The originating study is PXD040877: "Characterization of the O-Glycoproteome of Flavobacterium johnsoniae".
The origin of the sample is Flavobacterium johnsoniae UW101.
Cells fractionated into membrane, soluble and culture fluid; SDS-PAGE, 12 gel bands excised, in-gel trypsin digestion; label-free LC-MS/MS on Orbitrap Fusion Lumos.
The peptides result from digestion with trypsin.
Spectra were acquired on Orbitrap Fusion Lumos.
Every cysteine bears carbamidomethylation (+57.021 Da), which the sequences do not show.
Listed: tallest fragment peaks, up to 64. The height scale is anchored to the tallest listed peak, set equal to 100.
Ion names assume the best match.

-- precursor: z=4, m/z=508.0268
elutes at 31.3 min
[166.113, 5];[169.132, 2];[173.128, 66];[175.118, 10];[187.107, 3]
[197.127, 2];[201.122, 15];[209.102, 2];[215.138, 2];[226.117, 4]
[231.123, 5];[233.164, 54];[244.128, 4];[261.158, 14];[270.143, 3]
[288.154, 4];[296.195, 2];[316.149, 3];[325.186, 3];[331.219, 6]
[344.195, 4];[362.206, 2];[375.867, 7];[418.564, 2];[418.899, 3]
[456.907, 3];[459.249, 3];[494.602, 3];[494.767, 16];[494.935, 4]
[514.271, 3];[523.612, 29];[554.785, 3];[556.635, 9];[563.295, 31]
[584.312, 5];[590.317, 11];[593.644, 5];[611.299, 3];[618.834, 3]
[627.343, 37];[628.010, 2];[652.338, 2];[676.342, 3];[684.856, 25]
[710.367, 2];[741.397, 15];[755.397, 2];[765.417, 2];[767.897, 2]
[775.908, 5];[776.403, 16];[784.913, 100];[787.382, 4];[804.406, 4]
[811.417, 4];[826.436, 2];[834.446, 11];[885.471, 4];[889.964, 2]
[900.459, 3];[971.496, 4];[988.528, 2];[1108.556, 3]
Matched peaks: 166.113: y2++, 173.128: int. TV-CO, 175.118: y1, 187.107: int. VS, 197.127: int. LT-H2O, 201.122: int. TV, 209.102: int. HA, 215.138: int. LT, 233.164: a2, 244.128: int. DK, 261.158: b2, 270.143: int. TVS-H2O, 288.154: int. TVS, 316.149: int. SLD, 331.219: y2, 344.195: b3-H2O, 362.206: b3, 375.867: y9+++, 418.564: y10+++, 418.899: y10+++ iso1, 456.907: y11+++, 459.249: y7++, 494.602: y12+++, 494.767: y8++, 494.935: y12+++ iso1, 514.271: y4-NH3, 523.612: y13+++, 554.785: y9-NH3++, 556.635: y14+++, 563.295: y9++, 590.317: y15+++, 618.834: y10-NH3++, 627.343: y10++, 628.010: y16+++, 676.342: y11-NH3++, 684.856: y11++, 741.397: y12++, 775.908: y13-H2O++, 776.403: y13-NH3++, 784.913: y13++, 787.382: y6-NH3, 804.406: y6, 834.446: y14++, 900.459: y7-NH3, 971.496: y8-NH3, 988.528: y8, 1108.556: y9-NH3
Suggested sequence: FLTVSLDKHAISWAERR
Match confidence: 0.99
Modifications: none
Elemental formula: C92H145N27O25
Calculated mass: 2028.0905 Da
Error: -6.1 ppm
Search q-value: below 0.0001
Protein: Small ribosomal subunit protein bS6 (rpsF, A5FE77)
Species: Flavobacterium johnsoniae
Order not shown by the fragments: S12-E15